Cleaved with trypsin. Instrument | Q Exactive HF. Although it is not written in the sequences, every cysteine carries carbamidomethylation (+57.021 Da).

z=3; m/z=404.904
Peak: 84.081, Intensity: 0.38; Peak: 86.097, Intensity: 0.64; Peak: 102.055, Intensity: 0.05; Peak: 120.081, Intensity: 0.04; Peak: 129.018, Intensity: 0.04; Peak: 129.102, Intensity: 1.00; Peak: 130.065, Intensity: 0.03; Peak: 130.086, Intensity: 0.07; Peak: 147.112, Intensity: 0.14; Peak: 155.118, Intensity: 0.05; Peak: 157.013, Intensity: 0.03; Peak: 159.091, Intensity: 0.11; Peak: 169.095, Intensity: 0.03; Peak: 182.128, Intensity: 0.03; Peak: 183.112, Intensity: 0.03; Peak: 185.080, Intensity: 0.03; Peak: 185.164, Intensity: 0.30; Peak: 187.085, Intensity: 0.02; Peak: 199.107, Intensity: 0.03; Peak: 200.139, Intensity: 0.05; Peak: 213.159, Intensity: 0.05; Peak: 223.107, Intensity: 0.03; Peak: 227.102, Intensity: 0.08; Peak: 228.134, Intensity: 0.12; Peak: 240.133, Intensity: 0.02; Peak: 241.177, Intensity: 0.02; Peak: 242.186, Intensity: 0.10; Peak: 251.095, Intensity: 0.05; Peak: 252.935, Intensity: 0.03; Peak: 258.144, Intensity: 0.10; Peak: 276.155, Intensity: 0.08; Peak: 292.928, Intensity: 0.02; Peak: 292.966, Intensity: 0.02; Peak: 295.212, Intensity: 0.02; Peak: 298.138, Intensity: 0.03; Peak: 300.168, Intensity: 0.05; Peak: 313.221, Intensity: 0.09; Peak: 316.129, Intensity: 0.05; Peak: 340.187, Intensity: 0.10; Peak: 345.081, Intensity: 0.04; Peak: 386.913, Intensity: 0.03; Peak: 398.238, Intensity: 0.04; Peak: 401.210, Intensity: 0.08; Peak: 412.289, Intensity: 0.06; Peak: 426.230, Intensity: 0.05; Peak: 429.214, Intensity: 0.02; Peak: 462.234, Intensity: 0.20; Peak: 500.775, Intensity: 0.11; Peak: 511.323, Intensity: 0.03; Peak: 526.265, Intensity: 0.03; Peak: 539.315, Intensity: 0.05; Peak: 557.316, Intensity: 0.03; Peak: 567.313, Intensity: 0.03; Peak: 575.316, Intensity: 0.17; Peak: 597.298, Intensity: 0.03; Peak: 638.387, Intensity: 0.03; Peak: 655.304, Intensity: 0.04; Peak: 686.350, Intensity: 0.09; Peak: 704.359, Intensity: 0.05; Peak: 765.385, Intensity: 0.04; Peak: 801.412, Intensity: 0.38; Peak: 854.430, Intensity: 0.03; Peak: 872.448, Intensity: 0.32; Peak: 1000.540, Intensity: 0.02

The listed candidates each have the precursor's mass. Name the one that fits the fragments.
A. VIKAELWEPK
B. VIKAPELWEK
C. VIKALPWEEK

Answer: B (VIKAPELWEK). Matching the b and y ions to the spectrum gives 9 for A, 14 for B and 10 for C.

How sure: almost certain
Explained peaks: 84.081 imm. K-NH3, 86.097 imm. L/I, 102.055 imm. E, 129.102 y1-H2O, 130.086 y1-NH3, 147.112 y1, 159.091 imm. W, 169.095 int(AP), 185.164 a2, 199.107 int(PE-CO), 200.139 int(KA), 213.159 b2, 223.107 y3-NH3^2, 227.102 int(PE), 242.186 int(IK), 258.144 y2-H2O, 276.155 y2, 298.138 int(APE), 300.168 int(LW), 313.221 int(IKA), 316.129 int(WE), 340.187 int(PEL), 401.210 y6^2, 412.289 b4, 426.230 int(KAPE), 429.214 int(ELW), 462.234 y3, 500.775 y8^2, 526.265 int(PELW), 557.316 y9^2, 575.316 y4, 638.387 b6, 655.304 int(PELWE), 686.350 y5-H2O, 704.359 y5, 801.412 y6, 854.430 y7-H2O, 872.448 y7, 1000.540 y8